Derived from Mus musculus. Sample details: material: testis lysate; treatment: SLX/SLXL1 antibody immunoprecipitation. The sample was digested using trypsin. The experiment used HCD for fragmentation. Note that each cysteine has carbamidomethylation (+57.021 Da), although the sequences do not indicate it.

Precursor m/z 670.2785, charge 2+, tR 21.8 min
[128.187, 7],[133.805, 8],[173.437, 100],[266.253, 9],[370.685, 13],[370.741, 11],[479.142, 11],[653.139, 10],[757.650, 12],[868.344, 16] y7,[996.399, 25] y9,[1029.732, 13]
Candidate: SGAQGASGCQCTR [0.60]
Precursor neutral mass: 1338.542 Da